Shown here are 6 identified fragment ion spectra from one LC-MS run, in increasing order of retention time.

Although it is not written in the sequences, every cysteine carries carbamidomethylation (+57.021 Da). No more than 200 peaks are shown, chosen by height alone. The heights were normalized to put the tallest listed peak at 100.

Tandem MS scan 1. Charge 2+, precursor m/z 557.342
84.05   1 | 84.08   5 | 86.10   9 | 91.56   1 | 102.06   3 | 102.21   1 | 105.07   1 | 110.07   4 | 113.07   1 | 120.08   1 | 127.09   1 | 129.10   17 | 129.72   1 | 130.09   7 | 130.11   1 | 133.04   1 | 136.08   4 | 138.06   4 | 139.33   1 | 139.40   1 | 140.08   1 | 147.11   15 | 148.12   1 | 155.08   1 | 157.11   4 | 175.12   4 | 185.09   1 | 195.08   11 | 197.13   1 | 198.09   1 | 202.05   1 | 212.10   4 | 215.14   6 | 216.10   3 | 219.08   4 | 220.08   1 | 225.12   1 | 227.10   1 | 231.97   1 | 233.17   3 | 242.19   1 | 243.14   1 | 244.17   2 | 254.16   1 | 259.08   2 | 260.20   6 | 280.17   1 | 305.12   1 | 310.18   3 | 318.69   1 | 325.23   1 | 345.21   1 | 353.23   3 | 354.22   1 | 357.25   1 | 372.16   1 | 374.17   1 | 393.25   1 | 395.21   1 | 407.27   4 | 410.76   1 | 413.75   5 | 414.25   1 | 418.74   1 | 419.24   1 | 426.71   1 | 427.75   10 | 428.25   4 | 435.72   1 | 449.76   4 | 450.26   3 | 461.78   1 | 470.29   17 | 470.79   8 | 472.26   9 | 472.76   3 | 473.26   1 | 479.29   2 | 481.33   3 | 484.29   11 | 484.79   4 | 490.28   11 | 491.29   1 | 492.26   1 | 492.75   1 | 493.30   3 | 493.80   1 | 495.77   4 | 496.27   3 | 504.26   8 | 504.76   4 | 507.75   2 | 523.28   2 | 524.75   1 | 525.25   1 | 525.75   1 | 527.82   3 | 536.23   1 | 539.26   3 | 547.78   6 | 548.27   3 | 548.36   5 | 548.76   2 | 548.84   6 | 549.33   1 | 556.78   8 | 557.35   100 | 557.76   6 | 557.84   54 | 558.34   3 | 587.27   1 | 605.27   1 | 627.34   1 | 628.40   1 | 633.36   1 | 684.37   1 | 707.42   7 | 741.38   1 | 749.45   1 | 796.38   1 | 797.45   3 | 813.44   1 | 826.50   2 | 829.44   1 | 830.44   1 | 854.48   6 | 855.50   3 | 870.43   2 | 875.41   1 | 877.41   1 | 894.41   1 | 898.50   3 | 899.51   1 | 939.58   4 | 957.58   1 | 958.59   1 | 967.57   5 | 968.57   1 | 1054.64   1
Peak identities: y1 +K (147.11), y2 +I (260.20), y3 +F (407.27), y5 +PE (633.36), y8 +PVK (957.58), y8++ (479.29), b2 +RP (254.16), b3 +V (353.23), b4 +K (481.33), b6 +PE (707.42), b6++ (354.22), b7 +F (854.48), b7++ (427.75), b8 +I (967.57), b8++ (484.29), y1-H2O (129.10), y1-NH3 (130.09), y2-H2O (242.19), y8-H2O (939.58), y8-H2O++ (470.29), b6-H2O++ (345.21), b7-H2O++ (418.74), a3 (325.23), a7 (826.50), parent-NH3++ (548.84), parent++ (557.35), internal PEF (374.17), E-H2O immonium (84.05), K-NH3 immonium (84.08), L/I immonium (86.10), E immonium (102.06), F immonium (120.08), y1-H2O iso1 (130.11), y1 iso1 (148.12), b7-H2O++ iso1 (419.24), b7++ iso1 (428.25), y8-H2O++ iso1 (470.79), b8++ iso1 (484.79), parent++ iso1 (557.84), y8 iso1 (958.59), b8 iso1 (968.57)
Best match: RPVKPEFIK
Reliability: 99%
Probable second peptide in the scan: ELENHPAFR (2+), giving y1 (175.12), b2 (243.14), y4 (490.28), y5 (627.34), y6 (741.38), y7 (870.43)

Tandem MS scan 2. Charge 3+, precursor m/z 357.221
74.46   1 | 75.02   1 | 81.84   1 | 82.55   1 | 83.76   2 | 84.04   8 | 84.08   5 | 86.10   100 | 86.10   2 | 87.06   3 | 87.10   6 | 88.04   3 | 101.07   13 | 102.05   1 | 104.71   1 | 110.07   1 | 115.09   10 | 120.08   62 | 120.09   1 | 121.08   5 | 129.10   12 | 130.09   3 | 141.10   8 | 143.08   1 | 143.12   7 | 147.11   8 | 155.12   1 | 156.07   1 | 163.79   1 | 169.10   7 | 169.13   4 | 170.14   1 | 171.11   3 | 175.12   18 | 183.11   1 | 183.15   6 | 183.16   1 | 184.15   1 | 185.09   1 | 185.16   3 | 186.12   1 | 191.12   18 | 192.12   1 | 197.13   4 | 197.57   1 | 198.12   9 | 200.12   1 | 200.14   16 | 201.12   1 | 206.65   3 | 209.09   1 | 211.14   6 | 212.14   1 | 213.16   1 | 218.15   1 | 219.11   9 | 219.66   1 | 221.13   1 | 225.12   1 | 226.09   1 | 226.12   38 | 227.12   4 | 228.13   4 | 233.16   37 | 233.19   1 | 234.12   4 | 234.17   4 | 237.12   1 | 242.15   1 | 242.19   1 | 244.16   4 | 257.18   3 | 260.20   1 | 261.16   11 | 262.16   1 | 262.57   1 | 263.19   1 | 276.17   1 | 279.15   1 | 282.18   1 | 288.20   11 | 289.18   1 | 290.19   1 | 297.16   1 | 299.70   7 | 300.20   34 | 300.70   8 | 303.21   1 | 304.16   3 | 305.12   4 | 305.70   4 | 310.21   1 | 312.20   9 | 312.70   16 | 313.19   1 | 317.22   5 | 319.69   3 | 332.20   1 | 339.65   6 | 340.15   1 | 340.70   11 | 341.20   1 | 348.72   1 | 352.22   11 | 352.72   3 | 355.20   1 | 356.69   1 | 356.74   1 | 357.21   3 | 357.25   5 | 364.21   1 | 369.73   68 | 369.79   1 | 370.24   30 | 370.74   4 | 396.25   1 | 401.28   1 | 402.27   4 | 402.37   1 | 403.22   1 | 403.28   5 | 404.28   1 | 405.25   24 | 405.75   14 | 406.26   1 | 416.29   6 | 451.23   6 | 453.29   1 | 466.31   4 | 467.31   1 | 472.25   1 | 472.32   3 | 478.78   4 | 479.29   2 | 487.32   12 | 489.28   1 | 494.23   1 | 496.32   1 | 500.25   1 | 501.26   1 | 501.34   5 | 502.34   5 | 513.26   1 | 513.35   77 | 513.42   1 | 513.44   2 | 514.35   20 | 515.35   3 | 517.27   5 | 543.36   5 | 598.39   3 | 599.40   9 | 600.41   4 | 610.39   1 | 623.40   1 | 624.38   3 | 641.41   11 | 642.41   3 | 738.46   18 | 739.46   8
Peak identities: y1 +R (175.12), y2 +K (303.21), y4 +PL (513.35), y4++ (257.18), y5 +Q (641.41), y6 +P (738.46), y6++ (369.73), y7++ +A (405.25), y8++ +F (478.78), b2 +LF (261.16), b3 +A (332.20), y3-NH3++ (200.14), y4-NH3 (496.32), y5-NH3 (624.38), y5-NH3++ (312.70), a2 (233.16), internal AP-CO (141.10), internal AP (169.10), internal FA-CO (191.12), internal PQ-CO (198.12), internal FA (219.11), internal PQ (226.12), internal LK (242.19), internal APQ (297.16), Q-NH3 immonium (84.04), K-NH3 immonium (84.08), L/I immonium (86.10), Q immonium (101.07), F immonium (120.08), L/I immonium iso1 (87.10), F immonium iso1 (121.08), internal FA-CO iso1 (192.12), internal PQ iso1 (227.12), a2 iso1 (234.17), b2 iso1 (262.16), y6++ iso1 (370.24), y6++ iso2 (370.74), y7++ iso1 (405.75), y7++ iso2 (406.26), y8++ iso1 (479.29), y4 iso1 (514.35), y4 iso2 (515.35), y5 iso1 (642.41), y6 iso1 (739.46)
Best match: LFAPQPLKR
Reliability: 99%
Probable second peptide in the scan: LPVIAAK (2+), giving y1 (147.11), b2 (211.14), y2 (218.15), y3 (289.18), b3 (310.21), y4 (402.27), y5 (501.34), y6 (598.39)

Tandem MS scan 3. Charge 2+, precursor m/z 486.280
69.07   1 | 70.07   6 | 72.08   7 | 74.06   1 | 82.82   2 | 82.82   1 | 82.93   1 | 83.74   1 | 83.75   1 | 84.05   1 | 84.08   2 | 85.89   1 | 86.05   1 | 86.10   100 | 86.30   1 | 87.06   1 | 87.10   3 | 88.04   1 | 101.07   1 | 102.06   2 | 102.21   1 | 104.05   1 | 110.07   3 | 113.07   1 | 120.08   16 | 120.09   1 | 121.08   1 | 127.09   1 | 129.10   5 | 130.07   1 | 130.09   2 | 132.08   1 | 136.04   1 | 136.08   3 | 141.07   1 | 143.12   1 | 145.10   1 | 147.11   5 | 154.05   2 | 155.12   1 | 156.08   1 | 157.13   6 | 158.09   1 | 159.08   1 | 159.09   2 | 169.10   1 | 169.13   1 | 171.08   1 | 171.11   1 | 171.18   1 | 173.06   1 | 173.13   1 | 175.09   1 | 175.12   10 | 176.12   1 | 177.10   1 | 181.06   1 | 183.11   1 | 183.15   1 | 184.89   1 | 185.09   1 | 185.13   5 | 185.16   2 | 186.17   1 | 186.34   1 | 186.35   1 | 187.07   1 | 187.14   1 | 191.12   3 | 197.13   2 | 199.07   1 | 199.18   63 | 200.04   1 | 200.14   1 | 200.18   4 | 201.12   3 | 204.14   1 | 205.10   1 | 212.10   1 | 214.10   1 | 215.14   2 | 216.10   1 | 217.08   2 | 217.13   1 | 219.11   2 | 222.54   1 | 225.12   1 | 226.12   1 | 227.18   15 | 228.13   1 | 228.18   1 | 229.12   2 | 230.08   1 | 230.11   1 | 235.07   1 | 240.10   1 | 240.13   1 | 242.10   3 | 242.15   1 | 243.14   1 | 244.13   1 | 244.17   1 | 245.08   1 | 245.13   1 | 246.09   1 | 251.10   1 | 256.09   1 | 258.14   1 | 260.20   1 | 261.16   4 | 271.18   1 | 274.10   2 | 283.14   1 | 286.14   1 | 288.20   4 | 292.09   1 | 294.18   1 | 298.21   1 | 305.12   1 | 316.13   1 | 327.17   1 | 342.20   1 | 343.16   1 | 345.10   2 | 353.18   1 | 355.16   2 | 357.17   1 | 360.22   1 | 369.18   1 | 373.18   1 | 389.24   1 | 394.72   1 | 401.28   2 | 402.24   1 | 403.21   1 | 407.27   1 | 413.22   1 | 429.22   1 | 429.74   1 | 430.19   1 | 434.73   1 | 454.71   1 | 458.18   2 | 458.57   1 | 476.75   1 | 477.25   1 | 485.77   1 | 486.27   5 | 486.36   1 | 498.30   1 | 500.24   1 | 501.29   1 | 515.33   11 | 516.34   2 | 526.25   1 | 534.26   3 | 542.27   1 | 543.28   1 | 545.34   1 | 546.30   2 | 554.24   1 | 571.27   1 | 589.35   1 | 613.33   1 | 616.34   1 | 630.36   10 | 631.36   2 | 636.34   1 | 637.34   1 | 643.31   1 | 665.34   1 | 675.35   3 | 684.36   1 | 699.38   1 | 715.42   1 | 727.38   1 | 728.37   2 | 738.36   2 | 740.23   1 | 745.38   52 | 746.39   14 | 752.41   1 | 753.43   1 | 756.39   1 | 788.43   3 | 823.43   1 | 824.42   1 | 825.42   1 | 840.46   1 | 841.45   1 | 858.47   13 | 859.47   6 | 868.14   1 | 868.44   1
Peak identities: y1 +R (175.12), y2 +I (288.20), y3 +L (401.28), y4 +N (515.33), y5 +D (630.36), y6 +D (745.38), y7 +L (858.47), y7++ (429.74), b2 +LL (227.18), b3 +D (342.20), b5 +DN (571.27), b6 +L (684.36), y1-NH3 (158.09), y2-NH3 (271.18), y4-NH3 (498.30), y5-NH3 (613.33), y6-H2O (727.38), y7-H2O (840.46), y7-NH3 (841.45), b5-NH3 (554.24), a2 (199.18), internal NL-CO (200.14), internal LD-CO (201.12), internal NL (228.13), internal LD (229.12), internal DN (230.08), internal DDN (345.10), L/I immonium (86.10), N immonium (87.06), D immonium (88.04), L/I immonium iso1 (87.10), y1 iso1 (176.12), a2 iso1 (200.18), b2 iso1 (228.18), y4 iso1 (516.34), y5 iso1 (631.36), y6 iso1 (746.39), y7 iso1 (859.47)
Best match: LLDDNLIR
Reliability: 99%

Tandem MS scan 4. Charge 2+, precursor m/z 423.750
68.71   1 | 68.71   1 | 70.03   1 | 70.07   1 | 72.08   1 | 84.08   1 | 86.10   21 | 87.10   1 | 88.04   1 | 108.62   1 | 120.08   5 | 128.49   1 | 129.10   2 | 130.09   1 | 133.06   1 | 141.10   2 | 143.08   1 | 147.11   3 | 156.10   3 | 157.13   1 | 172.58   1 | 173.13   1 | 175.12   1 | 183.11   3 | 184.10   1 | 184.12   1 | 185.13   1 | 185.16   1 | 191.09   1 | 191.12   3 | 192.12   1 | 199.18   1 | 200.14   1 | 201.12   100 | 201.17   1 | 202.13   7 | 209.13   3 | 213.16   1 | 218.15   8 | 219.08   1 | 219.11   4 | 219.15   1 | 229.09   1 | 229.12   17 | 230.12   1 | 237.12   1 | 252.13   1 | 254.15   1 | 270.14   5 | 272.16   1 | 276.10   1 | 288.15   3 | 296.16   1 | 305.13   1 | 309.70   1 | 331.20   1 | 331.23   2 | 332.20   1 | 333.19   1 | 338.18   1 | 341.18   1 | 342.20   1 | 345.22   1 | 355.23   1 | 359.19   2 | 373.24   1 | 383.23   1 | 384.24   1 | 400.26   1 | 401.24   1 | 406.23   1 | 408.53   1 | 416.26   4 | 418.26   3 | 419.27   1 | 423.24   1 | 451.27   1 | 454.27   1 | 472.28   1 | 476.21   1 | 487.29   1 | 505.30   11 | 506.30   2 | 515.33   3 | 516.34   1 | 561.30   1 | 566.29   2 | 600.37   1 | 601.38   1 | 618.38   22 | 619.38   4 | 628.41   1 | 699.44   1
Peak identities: y1 +K (147.11), y2 +A (218.15), y3 +I (331.23), y4 +S (418.26), y5 +S (505.30), y6 +L (618.38), y6++ (309.70), b2 +DI (229.12), b3 +L (342.20), y1-H2O (129.10), y1-NH3 (130.09), y2-H2O (200.14), y4-H2O (400.26), y4-NH3 (401.24), y5-H2O (487.29), y6-H2O (600.37), a1 (88.04), a2 (201.12), internal IA-CO (157.13), internal IA (185.13), internal SIA-H2O (254.15), internal LSS-H2O (270.14), internal SIA (272.16), internal LSS (288.15), internal SSIA (359.19), K-NH3 immonium (84.08), L/I immonium (86.10), L/I immonium iso1 (87.10), a2 iso1 (202.13), y2 iso1 (219.15), b2 iso1 (230.12), y4 iso1 (419.27), y5 iso1 (506.30), y6-H2O iso1 (601.38), y6 iso1 (619.38)
Best match: DILSSIAK
Reliability: 98%

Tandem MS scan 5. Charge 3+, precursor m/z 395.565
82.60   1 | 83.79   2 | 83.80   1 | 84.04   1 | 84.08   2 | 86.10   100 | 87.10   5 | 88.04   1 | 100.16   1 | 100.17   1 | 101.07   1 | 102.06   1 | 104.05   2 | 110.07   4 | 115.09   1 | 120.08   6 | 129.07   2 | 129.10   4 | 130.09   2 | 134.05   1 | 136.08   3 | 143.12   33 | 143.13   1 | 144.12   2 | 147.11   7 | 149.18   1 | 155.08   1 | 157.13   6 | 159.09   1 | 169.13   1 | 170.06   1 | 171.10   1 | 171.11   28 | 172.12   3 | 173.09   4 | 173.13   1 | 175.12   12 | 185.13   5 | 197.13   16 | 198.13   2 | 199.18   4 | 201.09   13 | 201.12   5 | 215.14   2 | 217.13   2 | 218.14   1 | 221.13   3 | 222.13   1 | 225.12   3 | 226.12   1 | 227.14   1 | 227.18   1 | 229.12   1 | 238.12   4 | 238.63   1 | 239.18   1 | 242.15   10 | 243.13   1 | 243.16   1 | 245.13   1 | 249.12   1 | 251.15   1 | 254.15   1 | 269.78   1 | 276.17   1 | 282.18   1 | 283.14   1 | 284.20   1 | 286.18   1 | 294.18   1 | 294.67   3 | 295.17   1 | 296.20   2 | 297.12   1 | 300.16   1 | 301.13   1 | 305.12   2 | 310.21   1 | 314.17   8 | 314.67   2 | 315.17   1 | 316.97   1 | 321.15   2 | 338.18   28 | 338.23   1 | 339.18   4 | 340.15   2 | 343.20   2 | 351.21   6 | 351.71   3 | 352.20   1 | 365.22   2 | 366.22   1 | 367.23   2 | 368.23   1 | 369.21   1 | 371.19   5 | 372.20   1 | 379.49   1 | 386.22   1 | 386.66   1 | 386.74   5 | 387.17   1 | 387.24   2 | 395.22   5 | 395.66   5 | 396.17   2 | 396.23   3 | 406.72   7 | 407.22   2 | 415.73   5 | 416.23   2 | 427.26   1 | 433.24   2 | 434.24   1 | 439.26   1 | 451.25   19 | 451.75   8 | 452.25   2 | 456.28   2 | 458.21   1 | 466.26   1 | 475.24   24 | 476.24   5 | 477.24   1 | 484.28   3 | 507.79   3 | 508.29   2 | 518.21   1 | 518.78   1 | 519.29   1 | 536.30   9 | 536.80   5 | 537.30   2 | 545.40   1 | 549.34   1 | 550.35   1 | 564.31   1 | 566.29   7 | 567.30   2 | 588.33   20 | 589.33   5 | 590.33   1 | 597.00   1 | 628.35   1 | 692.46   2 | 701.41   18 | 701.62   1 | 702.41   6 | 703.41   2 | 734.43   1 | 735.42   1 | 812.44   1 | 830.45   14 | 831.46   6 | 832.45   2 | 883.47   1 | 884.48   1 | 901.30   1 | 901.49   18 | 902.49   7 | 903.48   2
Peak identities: y1 +R (175.12), y2 +Y (338.18), y3 +H (475.24), y3++ (238.12), y4 +I (588.33), y4++ (294.67), y5 +L (701.41), y5++ (351.21), y6 +E (830.45), y6++ (415.73), y7 +A (901.49), y7++ (451.25), y8++ +L (507.79), y9++ +G (536.30), b2 +IG (171.11), b3 +L (284.20), b5 +AE (484.28), y2-NH3 (321.15), y3-NH3 (458.21), y6-H2O (812.44), y6-H2O++ (406.72), b5-H2O (466.26), a2 (143.12), a5 (456.28), internal LA-CO (157.13), internal AE-CO (173.09), internal LA (185.13), internal LI-CO (199.18), internal AE (201.09), internal LI (227.18), internal GLA (242.15), internal IH (251.15), internal HY (301.13), internal LAE (314.17), internal GLAE (371.19), internal LAEL (427.26), E-H2O immonium (84.04), L/I immonium (86.10), E immonium (102.06), H immonium (110.07), Y immonium (136.08), L/I immonium iso1 (87.10), a2 iso1 (144.12), b2 iso1 (172.12), y3++ iso1 (238.63), internal GLA iso1 (243.16), y4++ iso1 (295.17), internal LAE iso1 (315.17), y2 iso1 (339.18), y5++ iso1 (351.71), internal GLAE iso1 (372.20), y6-H2O++ iso1 (407.22), y6++ iso1 (416.23), y7++ iso1 (451.75), y7++ iso2 (452.25), y3 iso1 (476.24), y3 iso2 (477.24), y8++ iso1 (508.29), y9++ iso1 (536.80), y9++ iso2 (537.30), y4 iso1 (589.33), y4 iso2 (590.33), y5 iso1 (702.41), y6 iso1 (831.46), y7 iso1 (902.49)
Best match: IGLAELIHYR
Reliability: 99%

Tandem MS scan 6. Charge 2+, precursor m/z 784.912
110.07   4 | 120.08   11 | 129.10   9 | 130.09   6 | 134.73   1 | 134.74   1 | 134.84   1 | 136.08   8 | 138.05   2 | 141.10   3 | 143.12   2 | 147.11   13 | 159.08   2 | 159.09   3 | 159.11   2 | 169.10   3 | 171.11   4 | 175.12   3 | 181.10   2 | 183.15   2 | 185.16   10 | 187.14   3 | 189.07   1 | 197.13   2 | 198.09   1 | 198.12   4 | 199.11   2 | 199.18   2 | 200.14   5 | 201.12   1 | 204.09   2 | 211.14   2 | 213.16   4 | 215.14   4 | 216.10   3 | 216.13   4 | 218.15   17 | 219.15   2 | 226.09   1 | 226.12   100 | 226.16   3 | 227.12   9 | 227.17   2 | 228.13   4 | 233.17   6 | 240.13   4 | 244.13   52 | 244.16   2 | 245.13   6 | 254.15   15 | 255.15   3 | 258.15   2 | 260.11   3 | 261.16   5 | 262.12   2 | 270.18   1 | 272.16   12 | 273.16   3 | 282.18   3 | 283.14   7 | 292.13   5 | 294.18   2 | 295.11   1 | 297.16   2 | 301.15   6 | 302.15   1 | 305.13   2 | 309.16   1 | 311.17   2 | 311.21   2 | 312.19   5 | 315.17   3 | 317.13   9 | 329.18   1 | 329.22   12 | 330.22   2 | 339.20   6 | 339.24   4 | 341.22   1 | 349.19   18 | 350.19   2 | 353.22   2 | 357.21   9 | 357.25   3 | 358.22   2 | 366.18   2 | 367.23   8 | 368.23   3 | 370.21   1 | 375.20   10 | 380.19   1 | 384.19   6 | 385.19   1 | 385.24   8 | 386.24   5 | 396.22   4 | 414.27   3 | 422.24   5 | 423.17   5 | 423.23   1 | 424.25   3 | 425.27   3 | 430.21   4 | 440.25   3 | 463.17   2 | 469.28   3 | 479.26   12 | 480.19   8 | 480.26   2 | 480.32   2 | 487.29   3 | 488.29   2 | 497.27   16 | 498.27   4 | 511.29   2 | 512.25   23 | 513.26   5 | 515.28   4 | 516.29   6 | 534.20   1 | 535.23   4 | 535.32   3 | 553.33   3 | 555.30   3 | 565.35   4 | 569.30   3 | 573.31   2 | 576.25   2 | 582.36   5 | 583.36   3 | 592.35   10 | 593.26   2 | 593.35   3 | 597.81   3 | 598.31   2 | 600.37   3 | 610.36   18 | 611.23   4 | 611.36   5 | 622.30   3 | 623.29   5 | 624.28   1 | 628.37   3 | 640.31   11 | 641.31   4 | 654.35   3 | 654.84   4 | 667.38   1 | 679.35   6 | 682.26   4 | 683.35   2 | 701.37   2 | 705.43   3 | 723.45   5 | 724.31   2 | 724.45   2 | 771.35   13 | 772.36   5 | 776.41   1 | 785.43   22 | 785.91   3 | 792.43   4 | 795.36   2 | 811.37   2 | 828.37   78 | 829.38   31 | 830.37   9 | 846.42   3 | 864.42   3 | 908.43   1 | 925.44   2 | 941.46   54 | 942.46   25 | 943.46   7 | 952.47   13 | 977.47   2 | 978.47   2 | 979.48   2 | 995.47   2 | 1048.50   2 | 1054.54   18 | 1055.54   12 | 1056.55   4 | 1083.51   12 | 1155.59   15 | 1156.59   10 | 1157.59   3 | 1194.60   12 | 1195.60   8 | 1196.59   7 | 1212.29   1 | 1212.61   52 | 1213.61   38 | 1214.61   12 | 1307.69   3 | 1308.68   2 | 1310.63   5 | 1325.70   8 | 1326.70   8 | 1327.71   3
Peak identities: y1 +K (147.11), y2 +A (218.15), y3 +M (349.19), y4 +Y (512.25), y5 +Q (640.31), y6 +M (771.35), y7 +G (828.37), y8 +L (941.46), y9 +L (1054.54), y10 +T (1155.59), y11 +G (1212.61), y12 +I (1325.70), b3 +GSV (244.13), b4 +I (357.21), b6 +GT (515.28), b7 +L (628.37), y1-H2O (129.10), y1-NH3 (130.09), y2-H2O (200.14), y2-NH3 (201.12), y5-NH3 (623.29), y10-H2O++ (569.30), y11-H2O (1194.60), y11-H2O++ (597.81), y12-H2O (1307.69), y12-H2O++ (654.35), y12-NH3++ (654.84), b3-H2O (226.12), b4-H2O (339.20), b5-H2O (396.22), b6-H2O (497.27), b7-H2O (610.36), a3 (216.13), a4 (329.22), a6 (487.29), a7 (600.37), internal IG-CO (143.12), internal GT (159.08), internal IG (171.11), internal VI-CO (185.16), internal TL-CO (187.14), internal GM (189.07), internal TL-H2O (197.13), internal LL-CO (199.18), internal VI (213.16), internal TL (215.14), internal LL (227.17), internal IGT-H2O (254.15), internal MQ (260.11), internal VIG (270.18), internal IGT (272.16), internal QY (292.13), internal YM (295.11), internal LGM (302.15), internal GMQ (317.13), internal IGTL (385.24), internal MQY (423.17), internal LGMQ (430.21), internal GMQY (480.19), Y immonium (136.08), y2 iso1 (219.15), b3-H2O iso1 (227.12), b3 iso1 (245.13), a4 iso1 (330.22), y3 iso1 (350.19), b4 iso1 (358.22), a6 iso1 (488.29), y4 iso1 (513.26), y11-H2O++ iso1 (598.31), b7-H2O iso1 (611.36), y5 iso1 (641.31), y6 iso1 (772.36), y7 iso1 (829.38), y7 iso2 (830.37), y8 iso1 (942.46), y8 iso2 (943.46), y9 iso1 (1055.54), y9 iso2 (1056.55), y10 iso1 (1156.59), y10 iso2 (1157.59), y11-H2O iso1 (1195.60), y11 iso1 (1213.61), y11 iso2 (1214.61), y12 iso1 (1326.70), y12 iso2 (1327.71)
Best match: GSVIGTLLGMQYMAK
Reliability: 99%

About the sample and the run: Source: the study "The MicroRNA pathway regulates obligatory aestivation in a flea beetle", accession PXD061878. The sample analysed here came from Psylliodes chrysocephalus. Conditions of this sample: material: whole body, adult females (pool of 4). The protein sample was treated with trypsin for digestion. Instrument and fragmentation method: Q Exactive, HCD.